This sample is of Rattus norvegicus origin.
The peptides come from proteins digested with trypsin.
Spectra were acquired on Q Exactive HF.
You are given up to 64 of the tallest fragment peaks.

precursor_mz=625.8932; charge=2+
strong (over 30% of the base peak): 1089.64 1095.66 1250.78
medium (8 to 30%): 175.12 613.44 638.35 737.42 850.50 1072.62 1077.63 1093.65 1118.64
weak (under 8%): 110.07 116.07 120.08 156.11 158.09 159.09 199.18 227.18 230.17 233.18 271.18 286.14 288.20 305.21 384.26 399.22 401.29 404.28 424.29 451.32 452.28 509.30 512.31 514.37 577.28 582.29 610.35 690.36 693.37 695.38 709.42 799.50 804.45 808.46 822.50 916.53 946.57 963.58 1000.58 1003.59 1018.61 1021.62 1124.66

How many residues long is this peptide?
8 residues in total.

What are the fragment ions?
175.12,y1
288.20,y2
401.29,y3
514.37,y4
613.44,y5
799.50,y7
452.28,b1
509.30,b2
638.35,b3
737.42,b4
850.50,b5
963.58,b6
158.09,y1-NH3
271.18,y2-NH3
384.26,y3-NH3
424.29,a1
610.35,a3
709.42,a4
822.50,a5
1250.78,parent
286.14,int(GEV)
399.22,int(GEVI)
120.08,immonium F
305.21,whole tag

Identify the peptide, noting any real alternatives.
(tmtpro)-FGEVILIR
Posterior probability: 99%

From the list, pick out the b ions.
b1, b2, b3, b4, b5 and b6.